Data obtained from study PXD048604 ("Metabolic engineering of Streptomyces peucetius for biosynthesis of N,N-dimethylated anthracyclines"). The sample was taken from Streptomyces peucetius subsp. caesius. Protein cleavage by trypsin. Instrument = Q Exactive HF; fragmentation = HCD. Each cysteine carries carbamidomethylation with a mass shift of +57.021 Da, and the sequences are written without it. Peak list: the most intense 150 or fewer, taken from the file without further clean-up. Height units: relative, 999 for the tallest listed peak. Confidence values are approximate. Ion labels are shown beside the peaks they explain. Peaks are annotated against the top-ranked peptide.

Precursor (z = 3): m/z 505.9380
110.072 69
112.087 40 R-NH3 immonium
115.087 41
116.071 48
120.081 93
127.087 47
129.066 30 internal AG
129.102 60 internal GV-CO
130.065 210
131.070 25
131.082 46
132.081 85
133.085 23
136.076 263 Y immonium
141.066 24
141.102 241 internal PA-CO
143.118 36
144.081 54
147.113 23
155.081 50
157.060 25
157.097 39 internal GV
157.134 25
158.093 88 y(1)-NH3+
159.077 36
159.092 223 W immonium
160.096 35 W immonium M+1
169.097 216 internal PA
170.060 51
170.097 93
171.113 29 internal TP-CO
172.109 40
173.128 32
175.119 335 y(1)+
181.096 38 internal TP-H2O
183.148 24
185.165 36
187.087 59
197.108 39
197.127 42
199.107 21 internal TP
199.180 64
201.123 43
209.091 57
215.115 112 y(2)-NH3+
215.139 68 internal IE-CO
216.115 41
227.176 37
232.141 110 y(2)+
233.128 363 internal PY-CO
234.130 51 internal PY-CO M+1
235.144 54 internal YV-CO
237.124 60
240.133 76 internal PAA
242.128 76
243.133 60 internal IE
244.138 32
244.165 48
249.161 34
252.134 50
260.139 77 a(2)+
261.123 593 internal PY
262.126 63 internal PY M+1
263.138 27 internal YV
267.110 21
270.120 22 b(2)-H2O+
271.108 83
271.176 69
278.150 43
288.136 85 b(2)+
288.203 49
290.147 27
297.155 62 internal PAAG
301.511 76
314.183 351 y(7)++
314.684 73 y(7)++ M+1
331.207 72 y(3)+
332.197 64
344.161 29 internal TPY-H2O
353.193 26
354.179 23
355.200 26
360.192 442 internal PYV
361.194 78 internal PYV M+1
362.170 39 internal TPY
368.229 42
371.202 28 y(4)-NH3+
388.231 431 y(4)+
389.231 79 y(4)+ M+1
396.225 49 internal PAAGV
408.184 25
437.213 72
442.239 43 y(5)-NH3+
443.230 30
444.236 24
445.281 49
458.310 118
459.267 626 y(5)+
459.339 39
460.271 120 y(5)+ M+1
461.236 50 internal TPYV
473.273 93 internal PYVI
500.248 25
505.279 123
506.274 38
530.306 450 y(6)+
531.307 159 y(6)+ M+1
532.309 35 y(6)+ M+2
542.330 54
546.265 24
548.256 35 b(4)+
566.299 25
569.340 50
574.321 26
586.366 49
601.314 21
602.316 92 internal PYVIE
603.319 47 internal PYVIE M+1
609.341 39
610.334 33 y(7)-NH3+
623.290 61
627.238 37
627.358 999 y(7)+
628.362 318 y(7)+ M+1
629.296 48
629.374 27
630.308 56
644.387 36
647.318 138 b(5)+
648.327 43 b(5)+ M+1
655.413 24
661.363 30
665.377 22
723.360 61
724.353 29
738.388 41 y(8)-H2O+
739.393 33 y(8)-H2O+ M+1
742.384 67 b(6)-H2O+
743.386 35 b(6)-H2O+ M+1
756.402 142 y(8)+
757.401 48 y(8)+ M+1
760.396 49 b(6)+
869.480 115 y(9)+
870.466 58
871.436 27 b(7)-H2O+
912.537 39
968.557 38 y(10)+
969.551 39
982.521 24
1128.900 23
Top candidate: WTPYVIEPAAGVGR
Certainty: 99%
Mods: none; Molecular formula: C71H106N18O19; Theoretical neutral mass: 1514.7882 Da; Error: +2.6 ppm; Share of listed intensity explained: 70%; Bond coverage: 11 of 13; Organism: Streptomyces peucetius; Precursor neutral mass: 1514.792 Da; Order not fixed by the main ion series: W1-T2, P3-Y4